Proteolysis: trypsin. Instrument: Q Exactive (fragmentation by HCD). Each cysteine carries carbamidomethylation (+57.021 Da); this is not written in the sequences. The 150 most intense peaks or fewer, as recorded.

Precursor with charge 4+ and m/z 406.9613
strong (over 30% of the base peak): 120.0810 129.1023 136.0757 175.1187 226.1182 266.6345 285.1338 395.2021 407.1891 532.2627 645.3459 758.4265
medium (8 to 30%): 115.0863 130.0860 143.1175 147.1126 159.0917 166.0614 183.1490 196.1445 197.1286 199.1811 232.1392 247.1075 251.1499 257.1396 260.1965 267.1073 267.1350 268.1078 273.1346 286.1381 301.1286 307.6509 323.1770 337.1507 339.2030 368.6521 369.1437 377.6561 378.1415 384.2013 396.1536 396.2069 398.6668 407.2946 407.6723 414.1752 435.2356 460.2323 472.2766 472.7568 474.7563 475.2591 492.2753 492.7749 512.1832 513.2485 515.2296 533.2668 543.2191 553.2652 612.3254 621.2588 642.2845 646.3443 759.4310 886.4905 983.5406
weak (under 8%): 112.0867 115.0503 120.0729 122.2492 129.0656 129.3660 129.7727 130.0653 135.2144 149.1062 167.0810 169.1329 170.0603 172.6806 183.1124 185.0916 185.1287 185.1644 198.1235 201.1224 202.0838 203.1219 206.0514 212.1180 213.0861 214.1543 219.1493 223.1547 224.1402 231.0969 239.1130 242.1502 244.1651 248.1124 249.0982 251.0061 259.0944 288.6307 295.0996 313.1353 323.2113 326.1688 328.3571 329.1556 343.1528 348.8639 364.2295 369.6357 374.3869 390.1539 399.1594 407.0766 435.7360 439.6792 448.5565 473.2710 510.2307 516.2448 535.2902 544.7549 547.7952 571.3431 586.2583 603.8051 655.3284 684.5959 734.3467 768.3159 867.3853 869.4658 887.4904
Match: VFHEEPQILHYGR
Match confidence: secure, 99%
Measured neutral mass: 1623.816 Da
Fragment annotation: y4 at 532.2627; y3 at 395.2021; y5 at 645.3459; FH internal at 285.1338; y4^2 at 266.6345; imm. F at 120.0810; imm. Y at 136.0757; PQ internal at 226.1182; y1 at 175.1187; y6 at 758.4265; FHEE internal at 543.2191; y5+i at 646.3443; y2 at 232.1392; y4+i at 533.2668; FH-28 internal at 257.1396; b3 at 384.2013; FHE internal at 414.1752; PQI internal at 339.2030; y8^2 at 492.2753; y5^2 at 323.1770; y3+i at 396.2069; HEE internal at 396.1536; y4^2+i at 267.1350; HE internal at 267.1073; FH internal+i at 286.1381; LH internal at 251.1499; y7-17^2 at 435.2356; y8 at 983.5406; y4-17 at 515.2296; HEE-18 internal at 378.1415; y7 at 886.4905; y8^2+i at 492.7749; y6+i at 759.4310; HY internal at 301.1286; b4 at 513.2485; HY-28 internal at 273.1346; y11^3 at 460.2323; b5 at 642.2845; QI-28 internal at 214.1543; y7-17^2+i at 435.7360; QI internal at 242.1502; a2 at 219.1493; EE-28 internal at 231.0969; y7-17 at 869.4658; y7+i at 887.4904; HE-18 internal at 249.0982; HE-28 internal at 239.1130; PQ-28 internal at 198.1235; LH-28 internal at 223.1547; EE internal at 259.0944; b7 at 867.3853; imm. R-17 at 112.0867; y9-18^2 at 547.7952